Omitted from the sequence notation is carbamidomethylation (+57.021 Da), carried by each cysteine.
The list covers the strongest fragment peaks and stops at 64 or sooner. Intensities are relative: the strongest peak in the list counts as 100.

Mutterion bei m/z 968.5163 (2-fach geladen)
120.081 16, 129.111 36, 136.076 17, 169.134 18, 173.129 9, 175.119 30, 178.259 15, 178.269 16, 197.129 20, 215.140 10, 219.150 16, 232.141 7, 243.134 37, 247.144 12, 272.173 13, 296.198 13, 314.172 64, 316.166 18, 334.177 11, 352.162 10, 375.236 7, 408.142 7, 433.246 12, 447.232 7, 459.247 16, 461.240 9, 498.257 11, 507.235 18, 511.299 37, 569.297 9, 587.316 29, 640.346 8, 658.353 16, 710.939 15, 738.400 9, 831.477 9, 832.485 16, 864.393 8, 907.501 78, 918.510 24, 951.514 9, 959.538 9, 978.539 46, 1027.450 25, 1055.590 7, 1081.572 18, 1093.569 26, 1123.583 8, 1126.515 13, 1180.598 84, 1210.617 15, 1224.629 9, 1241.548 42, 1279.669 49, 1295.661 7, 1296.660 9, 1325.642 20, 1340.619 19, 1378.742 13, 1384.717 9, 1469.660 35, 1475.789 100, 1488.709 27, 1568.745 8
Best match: IEAFPVVSDAPVAEPAAPR
Est. probability: 99%
Chemical formula: C88H138N22O27 | Share of listed intensity explained: 54% | Organism: Rhizobium etli | Precursor neutral mass: 1935.018 Da | Residues whose order the peaks leave open: I1-E2, P11-A13, P15-A17
Fragment matches: imm(F) at 120.08, int(PV-CO) at 169.13, y1 at 175.12, int(PV) at 197.13, a2 at 215.14, b2 at 243.13, y2 at 272.17, int(PVV) at 296.20, b3 at 314.17, int(AFP) at 316.17, a4 at 433.25, b4 at 461.24, int(PVVSD) at 498.26, y5 at 511.30, int(PVVSDA) at 569.30, y6 at 640.35, y15++ at 738.40, y9 at 907.50, y10 at 978.54, y11 at 1093.57, y12 at 1180.60, y13 at 1279.67, y14 at 1378.74, y15 at 1475.79

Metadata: Biological source: Rhizobium etli CFN 42. Sample conditions: strain: CFN42; material: free-living cells; setting: free-living culture; time: 6 h growth; medium: minimal medium with ammonium chloride and succinate. Protease for the digest: trypsin. Acquisition: HCD on LTQ.